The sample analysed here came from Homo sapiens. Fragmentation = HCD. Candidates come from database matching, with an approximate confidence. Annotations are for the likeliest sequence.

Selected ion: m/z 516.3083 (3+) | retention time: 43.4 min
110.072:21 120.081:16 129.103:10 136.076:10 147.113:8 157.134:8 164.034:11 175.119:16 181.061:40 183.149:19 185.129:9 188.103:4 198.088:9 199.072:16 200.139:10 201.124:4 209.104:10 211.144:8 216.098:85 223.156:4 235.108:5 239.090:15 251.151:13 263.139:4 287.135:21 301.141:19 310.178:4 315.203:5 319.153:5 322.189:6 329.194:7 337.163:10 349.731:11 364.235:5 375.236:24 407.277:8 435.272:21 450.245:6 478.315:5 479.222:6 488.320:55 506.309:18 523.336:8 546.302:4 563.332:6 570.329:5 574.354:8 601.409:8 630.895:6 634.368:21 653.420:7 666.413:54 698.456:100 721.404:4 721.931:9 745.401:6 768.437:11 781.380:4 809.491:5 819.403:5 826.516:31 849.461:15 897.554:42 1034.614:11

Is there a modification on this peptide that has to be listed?
No, nothing to report.

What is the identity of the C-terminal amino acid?
That is arginine (R).

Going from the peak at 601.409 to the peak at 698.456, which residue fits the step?
The two peaks differ by 97.047; this matches proline (P), residue mass 97.053.

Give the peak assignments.
175.119,y1 +R
375.236,y3 +SI
488.320,y4 +I
601.409,y5 +I
698.456,y6 +P
349.731,y6++
826.516,y7 +Q
897.554,y8 +A
1034.614,y9 +H
574.354,y10++ +L
630.895,y11++ +L
666.413,y12++ +A
216.098,b2 +SQ
287.135,b3 +A
721.404,b7
849.461,b8 +Q
809.491,y7-NH3
721.931,y13-NH3++
198.088,b2-H2O
199.072,b2-NH3
188.103,a2
157.134,internal-AL-CO
183.149,internal-PI-CO
185.129,internal-AL
201.124,internal-IS
209.104,internal-HA
211.144,internal-PI
223.156,internal-LH-CO
251.151,internal-LH
322.189,internal-LHA
337.163,internal-HAQ
364.235,internal-LLH
435.272,internal-ALLH
450.245,internal-LHAQ
110.072,imm. H

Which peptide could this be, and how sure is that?
SQALLHAQPIISIR
Conf.: 99%